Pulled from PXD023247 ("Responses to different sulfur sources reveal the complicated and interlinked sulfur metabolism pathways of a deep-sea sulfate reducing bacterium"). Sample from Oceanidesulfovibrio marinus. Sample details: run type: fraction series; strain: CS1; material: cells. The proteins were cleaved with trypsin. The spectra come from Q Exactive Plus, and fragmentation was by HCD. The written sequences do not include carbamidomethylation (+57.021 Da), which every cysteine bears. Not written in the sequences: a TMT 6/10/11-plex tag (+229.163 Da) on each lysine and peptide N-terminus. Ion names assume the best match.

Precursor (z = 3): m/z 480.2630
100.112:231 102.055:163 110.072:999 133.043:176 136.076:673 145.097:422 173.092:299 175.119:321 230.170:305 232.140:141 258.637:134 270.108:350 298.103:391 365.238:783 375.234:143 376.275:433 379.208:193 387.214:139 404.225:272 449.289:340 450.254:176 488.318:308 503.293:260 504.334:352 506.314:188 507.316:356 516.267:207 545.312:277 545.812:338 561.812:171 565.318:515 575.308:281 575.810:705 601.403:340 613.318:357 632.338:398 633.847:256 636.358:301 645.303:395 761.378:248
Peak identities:
136.076 → imm. Y
565.318 → b3
632.338 → y6
175.119 → y1
230.170 → intact tag
404.225 → y4
503.293 → y5
761.378 → y7
102.055 → imm. E
232.140 → y2
Call: TAYLEEVTAGR
P(correct): 0.99
Other candidates: none close
Modified residues: only the fixed ones; Theoretical neutral mass: 1437.7666 Da; Cleavages seen: 7 of 10; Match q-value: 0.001; Residues the ladder does not order: T1-Y3, T8-A9